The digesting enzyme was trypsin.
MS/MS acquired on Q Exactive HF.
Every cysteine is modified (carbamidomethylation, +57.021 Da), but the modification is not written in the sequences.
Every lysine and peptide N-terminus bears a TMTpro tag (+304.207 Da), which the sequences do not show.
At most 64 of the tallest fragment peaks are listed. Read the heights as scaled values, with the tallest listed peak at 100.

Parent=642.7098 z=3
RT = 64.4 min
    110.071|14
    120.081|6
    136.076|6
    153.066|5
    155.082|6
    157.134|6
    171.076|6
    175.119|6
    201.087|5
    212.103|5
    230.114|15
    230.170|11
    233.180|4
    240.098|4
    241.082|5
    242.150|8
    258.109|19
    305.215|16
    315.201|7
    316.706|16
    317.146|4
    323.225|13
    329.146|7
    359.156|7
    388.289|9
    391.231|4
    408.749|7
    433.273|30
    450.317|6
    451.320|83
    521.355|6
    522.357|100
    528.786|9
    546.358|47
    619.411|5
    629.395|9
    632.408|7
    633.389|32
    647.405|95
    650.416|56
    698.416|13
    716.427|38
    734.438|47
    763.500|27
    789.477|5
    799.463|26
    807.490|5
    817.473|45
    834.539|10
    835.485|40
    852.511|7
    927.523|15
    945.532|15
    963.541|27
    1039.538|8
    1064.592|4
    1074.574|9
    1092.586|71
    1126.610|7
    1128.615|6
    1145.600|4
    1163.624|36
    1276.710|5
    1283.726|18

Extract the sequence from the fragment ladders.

The precursor's neutral mass is 1925.108 Da, given m/z 642.7098 and charge 3+.

y ions: C-terminus first, starting mass water plus a proton (19.018):
y1 451.320: +432.302 = K(+304.21)
y2 522.357: +71.037 = A
y3 650.416: +128.059 = Q
y4 763.500: +113.084 = L/I
y5 834.539: +71.039 = A
MH+ exceeds the last y ion by 1091.58, corresponding to a gap that this step does not resolve

b series, read from the N-terminus, starting from a proton (1.007):
b1 433.273: +432.266 = Q with the terminal +304.21
b2 546.358: +113.085 = L/I
b3 647.405: +101.047 = T
b4 734.438: +87.033 = S
b5 835.485: +101.047 = T
b6 963.541: +128.056 = Q
b7 1092.586: +129.045 = E
b8 1163.624: +71.038 = A
b9 1276.710: +113.086 = L/I
MH+ less water exceeds the last b ion by 631.39, corresponding to a gap that this step does not resolve

The peptide in the match is QLTSTQEALQAK, at 1925.108 Da by calculation. The mass differences alone cannot distinguish L from I.

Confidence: 99%
Peak identities: 201.09 internal EA, 212.10 internal TQ-H2O, 230.11 internal TQ, 240.10 internal QE-H2O, 242.15 internal LQ, 258.11 internal QE, 305.22 cleaved tag, 317.15 internal STQ, 329.15 internal QEA, 359.16 internal TQE, 433.27 b1+, 451.32 y1+, 522.36 y2+, 546.36 b2+, 619.41 a3+, 629.40 b3-H2O+, 632.41 y3-H2O+, 633.39 y3-NH3+, 647.41 b3+, 650.42 y3+, 716.43 b4-H2O+, 734.44 b4+, 763.50 y4+, 807.49 a5+, 817.47 b5-H2O+, 834.54 y5+, 835.49 b5+, 945.53 b6-H2O+, 963.54 b6+, 1064.59 a7+, 1074.57 b7-H2O+, 1092.59 b7+, 1163.62 b8+, 1276.71 b9+